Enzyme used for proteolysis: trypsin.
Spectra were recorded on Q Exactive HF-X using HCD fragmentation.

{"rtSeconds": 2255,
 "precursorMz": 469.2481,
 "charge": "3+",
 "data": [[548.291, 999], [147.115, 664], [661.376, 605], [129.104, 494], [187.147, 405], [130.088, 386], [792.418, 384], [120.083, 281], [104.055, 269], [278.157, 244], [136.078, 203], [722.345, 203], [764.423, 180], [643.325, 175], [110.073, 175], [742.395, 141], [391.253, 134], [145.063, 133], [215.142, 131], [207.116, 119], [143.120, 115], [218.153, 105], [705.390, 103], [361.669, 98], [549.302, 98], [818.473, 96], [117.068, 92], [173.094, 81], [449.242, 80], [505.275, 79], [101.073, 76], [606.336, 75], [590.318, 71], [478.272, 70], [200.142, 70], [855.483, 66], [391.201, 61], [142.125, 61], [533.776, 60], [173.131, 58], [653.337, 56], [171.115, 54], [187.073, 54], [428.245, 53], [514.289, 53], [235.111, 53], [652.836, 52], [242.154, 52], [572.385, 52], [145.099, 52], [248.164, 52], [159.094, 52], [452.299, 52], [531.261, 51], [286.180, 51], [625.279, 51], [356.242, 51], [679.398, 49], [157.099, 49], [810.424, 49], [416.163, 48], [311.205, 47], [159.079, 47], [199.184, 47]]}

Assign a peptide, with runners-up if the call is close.
SGSFTALVGHTGSGK - 0.99

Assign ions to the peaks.
110.073 is imm(H) | 117.068 is a2 | 120.083 is imm(F) | 129.104 is y1-H2O | 130.088 is y1-NH3 | 145.063 is b2 | 147.115 is y1 | 286.180 is int. TAL | 428.245 is y9²⁺ | 449.242 is y5 | 514.289 is y11²⁺ | 643.325 is y7 | 742.395 is y8 | 855.483 is y9

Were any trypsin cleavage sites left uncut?
Zero missed sites.

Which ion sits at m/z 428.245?
m/z 428.245, ion y9²⁺, the last 9 residues (LVGHTGSGK), charge 2+.

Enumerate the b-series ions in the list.
b2.

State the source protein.
Energy-coupling factor transporter ATP-binding protein EcfA2 (MX635_08435, A0AAW8RE09, Carnobacterium divergens), residues 32 to 46 (shared; other genes: 1).